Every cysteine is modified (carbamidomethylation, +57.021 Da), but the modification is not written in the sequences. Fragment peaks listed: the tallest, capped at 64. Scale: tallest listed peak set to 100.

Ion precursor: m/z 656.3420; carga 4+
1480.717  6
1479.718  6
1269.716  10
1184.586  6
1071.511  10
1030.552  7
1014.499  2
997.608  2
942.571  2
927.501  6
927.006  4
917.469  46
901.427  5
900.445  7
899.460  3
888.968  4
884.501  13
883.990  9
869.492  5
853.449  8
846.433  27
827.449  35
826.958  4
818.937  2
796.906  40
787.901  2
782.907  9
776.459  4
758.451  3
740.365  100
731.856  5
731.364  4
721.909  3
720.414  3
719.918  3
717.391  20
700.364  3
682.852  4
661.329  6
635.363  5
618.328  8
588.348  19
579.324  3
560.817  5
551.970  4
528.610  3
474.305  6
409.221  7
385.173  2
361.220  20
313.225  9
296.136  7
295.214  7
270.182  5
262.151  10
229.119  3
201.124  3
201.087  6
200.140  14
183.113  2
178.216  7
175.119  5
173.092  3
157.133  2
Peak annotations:
m/z 175.119: y1 +R
m/z 262.151: y2 +S
m/z 361.220: y3 +V
m/z 474.305: y4 +I
m/z 588.348: y5 +N
m/z 717.391: y6 +E
m/z 846.433: y7 +E
m/z 917.469: y8 +A
m/z 1030.552: y9 +I
m/z 296.136: b3 +ASH
m/z 409.221: b4 +L
m/z 579.324: b6 +GL
m/z 560.817: b11^2+
m/z 618.328: b12^2+ +D
m/z 682.852: b13^2+ +E
m/z 1479.718: b14 +D
m/z 740.365: b14^2+
m/z 796.906: b15^2+ +I
m/z 853.449: b16^2+ +I
m/z 888.968: b17^2+ +A
m/z 700.364: y6-17
m/z 899.460: y8-18
m/z 900.445: y8-17
m/z 731.364: b14-18^2+
m/z 731.856: b14-17^2+
m/z 787.901: b15-18^2+
m/z 173.092: int(AE-28)
m/z 201.087: int(AE)
m/z 201.124: int(LD-28)
m/z 229.119: int(LD)
m/z 1480.717: b14 isotope
Sequences that fit:
1) ASHLGLARSNLDEDIIAEENIVSR: high
Precursor error: -0.8 ppm
Bonds covered: 16 of 23
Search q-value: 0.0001
Neutral mass: 2621.339 Da
Residues whose order the peaks leave open: A1-H3, G5-L6, A7-L11
Likely co-fragmented peptide: AKLPDATPTELAELVNKR [z=3] - b2 200.140, b3 313.225, y6 758.451, y8 942.571, y11 1269.716

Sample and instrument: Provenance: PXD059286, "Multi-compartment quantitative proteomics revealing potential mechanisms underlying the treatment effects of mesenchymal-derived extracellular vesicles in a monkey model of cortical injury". The analysed material came from Macaca mulatta. Aged female rhesus monkeys received a cortical injury to the hand area of primary motor cortex and were given intravenous vehicle (PBS) or mesenchymal stromal cell-derived extracellular vesicles; brain tissue, CSF and plasma proteomes were profiled over time. These runs are depleted plasma collected 14 days after injury, before the second infusion, from six monkeys. Experimental condition: material: depleted plasma; health: cortical injury of primary motor cortex; time: 14 days after injury (before second infusion). The proteins were cleaved with trypsin. Instrument: Orbitrap Fusion Lumos; fragmentation: HCD.